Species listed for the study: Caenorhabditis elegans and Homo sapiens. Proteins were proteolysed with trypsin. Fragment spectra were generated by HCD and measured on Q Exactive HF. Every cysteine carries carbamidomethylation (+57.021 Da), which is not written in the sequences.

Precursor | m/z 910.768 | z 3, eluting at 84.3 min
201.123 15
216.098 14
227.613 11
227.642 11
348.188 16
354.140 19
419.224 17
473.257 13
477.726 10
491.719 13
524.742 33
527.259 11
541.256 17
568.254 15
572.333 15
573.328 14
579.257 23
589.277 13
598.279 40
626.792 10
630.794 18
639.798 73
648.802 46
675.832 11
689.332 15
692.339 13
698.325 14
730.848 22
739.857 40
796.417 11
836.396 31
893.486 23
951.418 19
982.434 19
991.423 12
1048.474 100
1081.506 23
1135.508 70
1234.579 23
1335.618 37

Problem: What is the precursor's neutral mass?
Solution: Computed: 2729.282 Da. Method: (m/z − 1.00728) × 3.

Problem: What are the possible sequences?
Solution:
1) TN[Deamidated]HIGHTGYVNTVTVSPDGSLCASGGK - 0.90

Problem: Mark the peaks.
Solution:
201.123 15 internal-TV
216.098 14 internal-NT
227.613 11 ?
227.642 11 ?
348.188 16 y4
354.140 19 b3
419.224 17 y5
473.257 13 ?
477.726 10 ?
491.719 13 b9(2+)
524.742 33 y11(2+)
527.259 11 ?
541.256 17 b10(2+)
568.254 15 y12(2+)
572.333 15 ?
573.328 14 ?
579.257 23 y6
589.277 13 b11-18(2+)
598.279 40 b11(2+)
626.792 10 ?
630.794 18 ?
639.798 73 b12-18(2+)
648.802 46 b12(2+)
675.832 11 ?
689.332 15 b13-18(2+)
692.339 13 y7
698.325 14 ?
730.848 22 ?
739.857 40 b14-18(2+)
796.417 11 ?
836.396 31 y9
893.486 23 ?
951.418 19 y10
982.434 19 b9
991.423 12 ?
1048.474 100 y11
1081.506 23 b10
1135.508 70 y12
1234.579 23 y13
1335.618 37 y14

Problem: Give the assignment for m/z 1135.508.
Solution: m/z 1135.508 is identified as y12, representing the last 12 residues (SPDGSLCASGGK), charge 1+.

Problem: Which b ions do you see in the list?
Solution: b3, b9, b10, b11 and b12.